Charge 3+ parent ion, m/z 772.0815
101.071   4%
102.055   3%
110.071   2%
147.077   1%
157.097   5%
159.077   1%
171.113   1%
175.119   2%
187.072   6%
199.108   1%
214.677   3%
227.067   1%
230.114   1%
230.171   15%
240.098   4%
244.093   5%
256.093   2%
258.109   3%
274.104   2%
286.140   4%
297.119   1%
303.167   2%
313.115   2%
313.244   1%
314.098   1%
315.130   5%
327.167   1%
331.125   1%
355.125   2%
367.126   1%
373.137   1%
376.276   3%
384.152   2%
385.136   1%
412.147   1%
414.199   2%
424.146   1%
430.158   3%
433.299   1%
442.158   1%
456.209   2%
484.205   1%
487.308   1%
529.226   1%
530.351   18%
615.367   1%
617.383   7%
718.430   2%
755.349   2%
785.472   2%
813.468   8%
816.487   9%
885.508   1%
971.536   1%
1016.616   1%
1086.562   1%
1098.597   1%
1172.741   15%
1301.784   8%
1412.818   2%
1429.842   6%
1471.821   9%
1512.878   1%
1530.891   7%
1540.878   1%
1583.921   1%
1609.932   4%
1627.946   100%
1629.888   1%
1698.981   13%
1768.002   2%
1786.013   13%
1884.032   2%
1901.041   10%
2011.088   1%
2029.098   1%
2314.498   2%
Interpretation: VGEQDSAPTQEK[+229.1629]PTSPGK[+229.1629]
How sure: confident
Modified residues: a TMT 6/10/11-plex tag on K12 and a TMT 6/10/11-plex tag on K18 | Calculated mass: 2313.2218 Da | Precursor mass error: +0.4 ppm | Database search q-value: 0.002 | Protein match: Sorbin and SH3 domain-containing protein 1 (SORBS1, Q9BX66) | Position in protein: 336-353 | Organism: Homo sapiens
Peaks accounted for:
imm(Q): 101.071
imm(E): 102.055
b2: 157.097
internal-SA: 159.077
internal-PT-CO: 171.113
internal-GE: 187.072
internal-PT: 199.108
internal-TQ: 230.114
intact tag: 230.171
internal-EQ-H2O: 240.098
internal-QD: 244.093
internal-DSA-H2O: 256.093
internal-EQ: 258.109
internal-DSA: 274.104
b3: 286.140
internal-GEQ-H2O: 297.119
internal-QDS-H2O: 313.115
internal-GEQ: 315.130
internal-PTQ: 327.167
internal-QDS: 331.125
internal-EQD-H2O: 355.125
internal-EQD: 373.137
y1: 376.276
b4: 414.199
internal-GEQD: 430.158
y2: 433.299
internal-PTQE: 456.209
internal-EK[+229.1629]: 487.308
b5: 529.226
y3: 530.351
internal-QEK[+229.1629]: 615.367
y4: 617.383
y5: 718.430
internal-PTQEK[+229.1629]: 813.468
y7: 1172.741
y8: 1301.784
y9-NH3: 1412.818
y9: 1429.842
y10-H2O: 1512.878
y10: 1530.891
y11-H2O: 1609.932
y11: 1627.946
y12: 1698.981
y13-H2O: 1768.002
y13: 1786.013
y14: 1901.041
y15-H2O: 2011.088
y15: 2029.098

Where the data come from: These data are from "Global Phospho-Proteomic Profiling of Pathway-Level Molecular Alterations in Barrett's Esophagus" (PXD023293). In terms of species, the sample is from Homo sapiens. The digest was prepared with trypsin. Note that the instrument was Q Exactive HF-X. These are deconvoluted peaks, so an ion of higher charge, the precursor included, can appear at its 1+ m/z.